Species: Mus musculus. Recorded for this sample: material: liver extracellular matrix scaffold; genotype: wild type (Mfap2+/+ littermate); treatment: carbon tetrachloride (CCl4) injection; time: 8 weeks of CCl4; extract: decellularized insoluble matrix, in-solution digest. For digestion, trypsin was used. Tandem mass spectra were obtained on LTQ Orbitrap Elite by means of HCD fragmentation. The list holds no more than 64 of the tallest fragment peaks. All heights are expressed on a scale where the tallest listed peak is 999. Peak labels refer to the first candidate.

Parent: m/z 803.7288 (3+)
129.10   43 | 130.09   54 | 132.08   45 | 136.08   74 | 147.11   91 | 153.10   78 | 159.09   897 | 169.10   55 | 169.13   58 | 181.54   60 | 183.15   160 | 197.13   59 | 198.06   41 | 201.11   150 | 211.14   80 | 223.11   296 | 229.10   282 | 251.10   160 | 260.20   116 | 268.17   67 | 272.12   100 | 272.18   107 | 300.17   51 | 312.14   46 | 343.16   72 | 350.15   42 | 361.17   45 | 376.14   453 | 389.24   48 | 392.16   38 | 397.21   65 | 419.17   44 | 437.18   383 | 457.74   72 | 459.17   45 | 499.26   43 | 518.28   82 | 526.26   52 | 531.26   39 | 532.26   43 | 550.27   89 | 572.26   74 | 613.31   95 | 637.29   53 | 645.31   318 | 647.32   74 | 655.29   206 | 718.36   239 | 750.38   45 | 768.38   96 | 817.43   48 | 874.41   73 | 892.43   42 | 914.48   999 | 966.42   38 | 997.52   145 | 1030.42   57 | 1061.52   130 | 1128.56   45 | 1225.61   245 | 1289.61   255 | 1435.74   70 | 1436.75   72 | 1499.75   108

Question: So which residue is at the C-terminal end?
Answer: K, lysine.

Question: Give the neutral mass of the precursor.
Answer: Neutral mass = 3 × (m/z − 1.00728) = 2408.165 Da.

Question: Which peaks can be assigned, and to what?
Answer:
y1	147.11
y2	260.20
y3	389.24
y4	518.28
y5	647.32
y6	718.36
y7	817.43
y8	914.48
y8^2	457.74
y9	1061.52
y9^2	531.26
y11	1289.61
y11^2	645.31
y13	1499.75
y13^2	750.38
b2	251.10
b3	437.18
b4	550.27
b5	637.29
y1-18	129.10
y1-17	130.09
y9-64	997.52
y9-64^2	499.26
y10-64	1128.56
y11-64	1225.61
y11-64^2	613.31
b3-18	419.17
b4-18	532.26
b8-18	892.43
a2	223.11
int AP	169.10
int PV-28	169.13
int PL-28	183.15
int PV	197.13
int PM-28	201.11
int PL	211.14
int PM	229.10
int PVA	268.17
int WL-28	272.18
int WL	300.17
int YW	350.15
int STTA	361.17
int PMM[+15.9949]	376.14
int PVAE	397.21
int AEEE	459.17
int PMM[+15.9949]PV	572.26
int PVAEEE	655.29
Y immonium	136.08
W immonium	159.09

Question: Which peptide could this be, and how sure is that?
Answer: SYWLSTTAPLPMM[+15.9949]PVAEEEIK (98%)

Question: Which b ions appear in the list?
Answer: b2, b3, b4 and b5.

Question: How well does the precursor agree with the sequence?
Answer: A theoretical m/z of 803.7287 puts the error at +0.1 ppm.

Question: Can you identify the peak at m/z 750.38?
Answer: The ion at m/z 750.38 is y13^2, corresponding to the last 13 residues (PLPMMPVAEEEIK), charge 2+.

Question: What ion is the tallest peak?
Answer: Peak m/z 914.48 -> y8: the last 8 residues (PVAEEEIK), charge 1+.